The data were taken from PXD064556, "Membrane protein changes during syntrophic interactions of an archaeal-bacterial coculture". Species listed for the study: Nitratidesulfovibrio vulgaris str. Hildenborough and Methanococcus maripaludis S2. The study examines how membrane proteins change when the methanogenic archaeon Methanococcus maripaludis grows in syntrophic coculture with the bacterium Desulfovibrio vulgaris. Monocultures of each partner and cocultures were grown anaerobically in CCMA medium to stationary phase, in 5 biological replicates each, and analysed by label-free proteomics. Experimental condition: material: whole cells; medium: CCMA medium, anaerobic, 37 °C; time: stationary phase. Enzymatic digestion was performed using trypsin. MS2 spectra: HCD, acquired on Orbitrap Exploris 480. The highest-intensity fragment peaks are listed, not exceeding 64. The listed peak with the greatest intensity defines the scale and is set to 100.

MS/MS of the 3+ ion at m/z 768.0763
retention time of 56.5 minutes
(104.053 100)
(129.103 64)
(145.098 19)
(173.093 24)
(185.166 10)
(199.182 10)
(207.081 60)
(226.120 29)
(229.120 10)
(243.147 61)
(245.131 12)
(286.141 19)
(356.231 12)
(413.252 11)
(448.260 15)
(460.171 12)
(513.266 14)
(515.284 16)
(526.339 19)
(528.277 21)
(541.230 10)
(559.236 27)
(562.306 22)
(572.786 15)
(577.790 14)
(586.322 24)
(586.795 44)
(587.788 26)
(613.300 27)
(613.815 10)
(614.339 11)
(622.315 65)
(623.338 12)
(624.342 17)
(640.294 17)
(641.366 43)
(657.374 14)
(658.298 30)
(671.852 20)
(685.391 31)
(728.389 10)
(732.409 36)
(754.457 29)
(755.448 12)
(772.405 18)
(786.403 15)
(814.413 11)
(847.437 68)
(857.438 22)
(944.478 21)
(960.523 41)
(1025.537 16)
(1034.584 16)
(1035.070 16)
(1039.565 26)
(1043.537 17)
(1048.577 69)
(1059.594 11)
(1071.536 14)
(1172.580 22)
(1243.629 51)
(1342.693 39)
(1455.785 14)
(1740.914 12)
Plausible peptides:
1. ATGDDVVKASVEAVIDGINKLMG [0.99]
Mods: none
Formula: C98H168N26O35S
Calculated mass: 2301.1886 Da
Mass error: +8.0 ppm
Protein: 2-isopropylmalate synthase (leuA, Q6LYC8)
Location: 492-514
Observed mass: 2301.207 Da
Stretches of unproven order: A1-T2, G3-D5, K20-L21, M22-G23
Peak annotations: imm. M at 104.053 | b21++ at 1048.577 | y8 at 847.437 | b13++ at 622.315 | int NK at 243.147 | y2 at 207.081 | b13 at 1243.629 | b12++ at 586.795 | y9 at 960.523 | b14 at 1342.693 | y7 at 732.409 | b7 at 658.298 | b13-H2O++ at 613.300 | b6 at 559.236 | b21-H2O++ at 1039.565 | b2 at 173.093 | b9 at 857.438 | y5 at 562.306 | b12 at 1172.580 | b10 at 944.478 | b14++ at 671.852 | int IDG at 286.141 | a2 at 145.098 | b7-H2O at 640.294 | b11 at 1043.537 | b11-H2O at 1025.537 | b8 at 786.403 | y4 at 448.260 | b11-H2O++ at 513.266 | b15 at 1455.785 | b12-H2O++ at 577.790 | int LM at 245.131 | b18 at 1740.914 | int INK at 356.231 | b5 at 460.171 | y10 at 1059.594 | int GINK at 413.252 | b17++ at 814.413 | b15++ at 728.389 | int VE at 229.120 | b6-H2O at 541.230